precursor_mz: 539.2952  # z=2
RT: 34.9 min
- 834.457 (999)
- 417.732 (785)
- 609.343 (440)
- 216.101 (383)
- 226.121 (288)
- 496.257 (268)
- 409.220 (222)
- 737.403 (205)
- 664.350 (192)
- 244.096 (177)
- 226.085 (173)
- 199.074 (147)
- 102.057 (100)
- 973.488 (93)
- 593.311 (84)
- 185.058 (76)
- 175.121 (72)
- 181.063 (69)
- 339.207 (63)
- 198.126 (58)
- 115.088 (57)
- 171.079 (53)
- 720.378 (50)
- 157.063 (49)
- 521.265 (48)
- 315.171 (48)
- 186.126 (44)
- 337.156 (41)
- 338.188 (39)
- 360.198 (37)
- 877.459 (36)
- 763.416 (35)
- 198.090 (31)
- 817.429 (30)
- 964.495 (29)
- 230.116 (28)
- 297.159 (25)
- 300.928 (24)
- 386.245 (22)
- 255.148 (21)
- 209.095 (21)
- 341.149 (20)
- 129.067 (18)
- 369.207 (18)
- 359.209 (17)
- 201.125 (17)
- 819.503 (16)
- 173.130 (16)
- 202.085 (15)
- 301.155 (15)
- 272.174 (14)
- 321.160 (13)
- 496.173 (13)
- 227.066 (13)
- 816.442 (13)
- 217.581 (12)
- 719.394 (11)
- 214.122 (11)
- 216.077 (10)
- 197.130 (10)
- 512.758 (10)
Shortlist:
#1 LSNVAAYSPR (confidence 90%)
Modified residues: none; Chemical formula: C47H76N14O15; Error: +13.3 ppm; Cleavages seen: 8 of 9; Precursor neutral mass: 1076.576 Da
Fragment annotation: {"a2": 173.130, "y1": 175.121, "b2": 201.125, "y2-NH3": 255.148, "y2": 272.174, "y5++": 297.159, "b3": 315.171, "y3": 359.209, "y5": 593.311, "y6": 664.350, "y7": 763.416, "y8": 877.459, "y9": 964.495}
Another precursor seems to contribute: NEPQLSAYR, charge 2, m/z 539.28; its peaks: b2 244.096, y2 338.188, b3 341.149, y3 409.220, y4 496.257, y5 609.343, y6 737.403, y7 834.457

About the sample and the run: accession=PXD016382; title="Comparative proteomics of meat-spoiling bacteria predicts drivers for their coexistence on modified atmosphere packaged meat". Conditions of this sample: material: bacterial cells; medium: meat simulation medium; time: exponential growth phase. Protease: trypsin. For these measurements the instrument was Q Exactive HF-X and fragmentation was done by HCD.